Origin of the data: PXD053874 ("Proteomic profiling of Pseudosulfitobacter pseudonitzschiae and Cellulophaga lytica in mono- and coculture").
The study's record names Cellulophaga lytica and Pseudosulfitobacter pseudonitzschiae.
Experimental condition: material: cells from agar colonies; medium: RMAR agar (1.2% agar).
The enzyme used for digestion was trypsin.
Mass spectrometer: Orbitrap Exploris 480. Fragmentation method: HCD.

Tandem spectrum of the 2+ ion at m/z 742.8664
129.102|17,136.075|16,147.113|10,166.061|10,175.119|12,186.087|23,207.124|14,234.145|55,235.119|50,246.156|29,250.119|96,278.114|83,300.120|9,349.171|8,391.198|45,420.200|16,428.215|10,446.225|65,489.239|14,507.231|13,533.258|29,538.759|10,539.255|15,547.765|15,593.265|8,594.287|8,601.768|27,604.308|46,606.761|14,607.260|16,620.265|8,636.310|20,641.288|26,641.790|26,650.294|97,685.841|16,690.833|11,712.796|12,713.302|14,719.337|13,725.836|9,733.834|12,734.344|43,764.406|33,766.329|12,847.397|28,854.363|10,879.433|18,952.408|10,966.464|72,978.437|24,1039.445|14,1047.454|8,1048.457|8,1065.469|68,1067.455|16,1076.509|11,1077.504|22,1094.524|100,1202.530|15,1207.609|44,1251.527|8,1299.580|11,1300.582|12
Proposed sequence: NYIQSDKFNEAR (0.90)
Theoretical neutral mass: 1483.7056 Da; Backbone bonds with an ion: 10 of 11; Species: Cellulophaga lytica; Observed mass: 1483.718 Da; Order not fixed by the main ion series: N9-E10
Assignments: y1 at 175.119 | y2 at 246.156 | y4 at 489.239 | y5 at 636.310 | y6 at 764.406 | y7 at 879.433 | y8 at 966.464 | y9 at 1094.524 | y9++ at 547.765 | y10 at 1207.609 | y10++ at 604.308 | y11++ at 685.841 | b2 at 278.114 | b3 at 391.198 | y9-H2O at 1076.509 | y9-NH3 at 1077.504 | y9-H2O++ at 538.759 | y9-NH3++ at 539.255 | a2 at 250.119 | precursor-NH3++ at 734.344 | immonium Y at 136.075